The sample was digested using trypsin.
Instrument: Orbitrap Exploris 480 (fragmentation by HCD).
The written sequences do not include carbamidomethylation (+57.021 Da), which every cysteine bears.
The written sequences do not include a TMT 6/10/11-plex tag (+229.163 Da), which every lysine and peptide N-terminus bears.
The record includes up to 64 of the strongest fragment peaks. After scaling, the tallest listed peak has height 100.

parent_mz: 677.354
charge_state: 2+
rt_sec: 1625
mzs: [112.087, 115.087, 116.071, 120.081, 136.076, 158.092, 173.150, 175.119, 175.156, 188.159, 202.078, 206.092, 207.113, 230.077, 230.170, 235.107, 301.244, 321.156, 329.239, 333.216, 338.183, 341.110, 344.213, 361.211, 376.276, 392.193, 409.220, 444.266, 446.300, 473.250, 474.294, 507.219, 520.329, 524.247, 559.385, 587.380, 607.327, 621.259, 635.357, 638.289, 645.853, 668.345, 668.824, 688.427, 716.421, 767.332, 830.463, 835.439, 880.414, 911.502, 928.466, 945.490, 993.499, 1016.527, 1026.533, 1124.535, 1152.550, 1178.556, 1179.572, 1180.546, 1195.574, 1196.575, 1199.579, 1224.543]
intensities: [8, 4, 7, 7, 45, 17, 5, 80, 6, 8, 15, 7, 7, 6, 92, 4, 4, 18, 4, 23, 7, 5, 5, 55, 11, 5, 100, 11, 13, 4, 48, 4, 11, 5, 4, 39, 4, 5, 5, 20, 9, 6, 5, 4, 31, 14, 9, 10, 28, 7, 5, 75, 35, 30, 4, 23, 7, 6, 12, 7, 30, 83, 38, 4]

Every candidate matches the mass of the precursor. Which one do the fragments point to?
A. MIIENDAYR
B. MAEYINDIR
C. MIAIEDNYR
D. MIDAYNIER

Result: A, MIIENDAYR. Looking at matched b and y ions, we get 15 for A, 4 for B, 8 for C and 6 for D.

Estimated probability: 99%
Explained peaks:
| m/z | ion |
|---|---|
| 112.087 | R-NH3 immonium |
| 136.076 | Y immonium |
| 158.092 | y1-NH3 |
| 175.119 | y1 |
| 207.113 | internal AY-CO |
| 230.077 | internal ND |
| 230.170 | whole tag |
| 235.107 | internal AY |
| 321.156 | y2-NH3 |
| 333.216 | a1 |
| 338.183 | y2 |
| 361.211 | b1 |
| 392.193 | y3-NH3 |
| 409.220 | y3 |
| 446.300 | a2 |
| 474.294 | b2 |
| 507.219 | y4-NH3 |
| 524.247 | y4 |
| 559.385 | a3 |
| 587.380 | b3 |
| 621.259 | y5-NH3 |
| 638.289 | y5 |
| 668.345 | parent-H2O(2+) |
| 688.427 | a4 |
| 716.421 | b4 |
| 767.332 | y6 |
| 830.463 | b5 |
| 880.414 | y7 |
| 928.466 | b6-NH3 |
| 945.490 | b6 |
| 993.499 | y8 |
| 1016.527 | b7 |